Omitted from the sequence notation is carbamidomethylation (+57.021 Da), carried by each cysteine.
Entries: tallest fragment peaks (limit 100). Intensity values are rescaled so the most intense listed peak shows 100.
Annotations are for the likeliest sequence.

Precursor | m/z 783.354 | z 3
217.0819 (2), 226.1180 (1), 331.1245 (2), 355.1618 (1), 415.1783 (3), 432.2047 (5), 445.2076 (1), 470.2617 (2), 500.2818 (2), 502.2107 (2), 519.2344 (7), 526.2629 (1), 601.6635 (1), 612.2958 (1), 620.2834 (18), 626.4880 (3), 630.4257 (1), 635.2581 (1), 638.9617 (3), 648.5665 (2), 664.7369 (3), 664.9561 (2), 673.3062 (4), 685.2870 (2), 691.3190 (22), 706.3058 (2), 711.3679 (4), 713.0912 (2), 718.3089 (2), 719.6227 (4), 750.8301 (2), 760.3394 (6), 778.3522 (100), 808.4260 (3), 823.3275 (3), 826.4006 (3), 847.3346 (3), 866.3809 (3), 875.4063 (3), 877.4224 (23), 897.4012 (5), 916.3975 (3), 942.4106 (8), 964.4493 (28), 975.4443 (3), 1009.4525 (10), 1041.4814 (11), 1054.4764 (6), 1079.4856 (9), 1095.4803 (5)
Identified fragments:
432.2047	y_3
519.2344	y_4
620.2834	y_5
691.3190	y_6
778.3522	y_7
877.4224	y_8
964.4493	y_9
1079.4856	y_10
1009.4525	y_18^2
217.0819	b_2
331.1245	b_3
685.2870	b_6
942.4106	b_8
1041.4814	b_9
415.1783	y_3-NH3
502.2107	y_4-NH3
673.3062	y_6-H2O
760.3394	y_7-H2O
226.1180	int(PQ)
355.1618	int(PQE)
612.2958	int(PQEKE)
711.3679	int(PQEKEV)
Candidates, best first:
1) TDNPQEKEVNNDSVSATSPCR 99%
Chemical formula: C92H150N30O40S | Theoretical neutral mass: 2347.0346 Da | Matched intensity: 79% | Backbone bonds with an ion: 13 of 20 | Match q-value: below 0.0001 | Measured neutral mass: 2347.040 Da | Order not shown by the fragments: T1-D2, P4-E6, K7-E8, P19-R21

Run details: Species listed for the study: Homo sapiens and Toxoplasma gondii RH. The study tests whether the transcription factors AP2XII-1 and AP2XI-2 repress merozoite genes in Toxoplasma tachyzoites. Human fibroblasts were infected with an RH strain in which both factors carry auxin-inducible degrons. The cells were treated with indole-3-acetic acid for 24, 32 or 48 h or mock-treated, and whole-proteome changes were measured in three biological replicates per condition. Conditions of this sample: strain: RH AP2XII-1 mAID / AP2XI-2 mAID; material: infected human foreskin fibroblast cells; genotype: AP2XII-1 and AP2XI-2 conditional double knockdown (auxin-inducible degron); treatment: indole-3-acetic acid (AP2 depletion); time: 48 h; medium: DMEM with 10% fetal bovine serum. Enzymatic digestion was performed using trypsin. MS used: Q Exactive HF.